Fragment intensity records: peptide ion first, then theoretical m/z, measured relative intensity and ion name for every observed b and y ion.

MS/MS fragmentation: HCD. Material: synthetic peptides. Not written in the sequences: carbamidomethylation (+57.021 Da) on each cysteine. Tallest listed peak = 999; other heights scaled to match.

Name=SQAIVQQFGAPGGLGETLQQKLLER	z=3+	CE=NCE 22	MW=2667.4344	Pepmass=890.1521
peak_mz | norm. int. | label
---: | ---: | ---:
216.098 | 222 | b2+
287.135 | 444 | b3+
400.219 | 444 | b4+
499.287 | 333 | b5+
627.346 | 111 | b6+
755.405 | 222 | b7+
819.962 | 777 | y15++
855.481 | 222 | y16++
883.992 | 999 | y17++
902.473 | 222 | b8+
957.526 | 888 | y18++
1021.555 | 666 | y19++
1030.532 | 222 | b10+
1085.584 | 999 | y20++
1135.119 | 999 | y21++
1191.661 | 222 | y22++
1227.179 | 222 | y23++

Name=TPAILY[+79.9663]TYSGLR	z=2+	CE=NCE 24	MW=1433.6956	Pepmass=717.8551
peak_mz | norm. int. | label
---: | ---: | ---:
175.119 | 190 | y1+
199.108 | 180 | b2+
270.145 | 500 | b3+
288.203 | 10 | y2+
345.224 | 110 | y3+
383.229 | 549 | b4+
432.257 | 110 | y4+
496.313 | 240 | b5+
526.744 | 130 | y8++
595.320 | 80 | y5+
618.805 | 140 | y10++
667.331 | 589 | y11++
696.367 | 220 | y6+
739.343 | 100 | b6+
840.390 | 40 | b7+
939.397 | 629 | y7+
1003.454 | 10 | b8+
1052.481 | 999 | y8+
1090.486 | 20 | b9+
1147.507 | 10 | b10+
1165.565 | 350 | y9+
1236.602 | 220 | y10+
1260.591 | 40 | b11+

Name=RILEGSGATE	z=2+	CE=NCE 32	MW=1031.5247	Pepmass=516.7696
peak_mz | norm. int. | label
---: | ---: | ---:
148.060 | 519 | y1+
249.108 | 569 | y2+
270.192 | 30 | b2+
383.277 | 110 | b3+
443.243 | 90 | b9++
512.319 | 140 | b4+
569.341 | 90 | b5+
656.373 | 170 | b6+
713.394 | 559 | b7+
784.431 | 999 | b8+
885.479 | 270 | b9+

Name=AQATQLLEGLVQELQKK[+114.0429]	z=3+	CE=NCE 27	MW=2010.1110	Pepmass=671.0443
peak_mz | norm. int. | label
---: | ---: | ---:
200.103 | 659 | b2+
261.156 | 180 | y1+
271.140 | 210 | b3+
372.188 | 40 | b4+
389.251 | 190 | y2+
444.251 | 70 | y6++
493.785 | 110 | y7++
517.309 | 150 | y3+
578.838 | 60 | y9++
613.330 | 120 | b6+
630.393 | 210 | y4+
643.359 | 110 | y10++
699.901 | 130 | y11++
726.414 | 50 | b7+
756.443 | 150 | y12++
759.436 | 250 | y5+
820.473 | 170 | y13++
870.996 | 340 | y14++
887.495 | 450 | y6+
906.515 | 999 | y15++
912.479 | 160 | b9+
986.563 | 250 | y7+
1025.563 | 150 | b10+
1156.668 | 190 | y9+
1285.711 | 120 | y10+
1398.795 | 40 | y11+

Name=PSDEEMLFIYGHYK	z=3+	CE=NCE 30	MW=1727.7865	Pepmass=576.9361
peak_mz | norm. int. | label
---: | ---: | ---:
147.113 | 220 | y1+
185.092 | 30 | b2+
300.119 | 150 | b3+
310.176 | 160 | y2+
334.164 | 90 | y5++
390.706 | 110 | y6++
429.162 | 170 | b4+
447.235 | 120 | y3+
464.240 | 80 | y7++
504.257 | 280 | y4+
558.204 | 490 | b5+
667.320 | 999 | y5+
689.245 | 599 | b6+
780.404 | 659 | y6+
802.329 | 470 | b7+
927.472 | 549 | y7+
949.397 | 180 | b8+
1040.556 | 120 | y8+

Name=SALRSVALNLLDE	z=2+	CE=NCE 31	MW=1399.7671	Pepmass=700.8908
peak_mz | norm. int. | label
---: | ---: | ---:
148.060 | 160 | y1+
159.076 | 30 | b2+
263.087 | 589 | y2+
343.203 | 60 | b7++
376.171 | 160 | y3+
399.745 | 60 | b8++
428.262 | 50 | b4+
456.767 | 450 | b9++
489.255 | 40 | y4+
513.309 | 280 | b10++
515.294 | 30 | b5+
603.298 | 20 | y5+
614.362 | 160 | b6+
685.399 | 330 | b7+
798.483 | 450 | b8+
912.526 | 999 | b9+
1025.610 | 609 | b10+
1138.694 | 240 | b11+
1253.721 | 40 | b12+

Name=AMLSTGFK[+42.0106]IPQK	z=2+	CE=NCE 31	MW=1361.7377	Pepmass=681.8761
peak_mz | norm. int. | label
---: | ---: | ---:
147.113 | 50 | y1+
203.085 | 529 | b2+
275.171 | 40 | y2+
316.169 | 110 | b3+
372.224 | 999 | y3+
401.745 | 20 | y6++
403.201 | 40 | b4+
430.255 | 10 | y7++
480.779 | 30 | y8++
485.308 | 130 | y4+
655.414 | 110 | y5+
802.482 | 110 | y6+
859.504 | 290 | y7+
878.444 | 20 | b8+
960.551 | 200 | y8+
1047.583 | 340 | y9+
1160.667 | 100 | y10+

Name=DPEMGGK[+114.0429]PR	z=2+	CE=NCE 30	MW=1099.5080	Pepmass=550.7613
peak_mz | norm. int. | label
---: | ---: | ---:
213.087 | 240 | b2+
272.172 | 150 | y2+
342.130 | 559 | b3+
473.170 | 70 | b4+
493.248 | 320 | y8++
571.331 | 110 | y4+
628.353 | 999 | y5+
759.393 | 659 | y6+
888.436 | 240 | y7+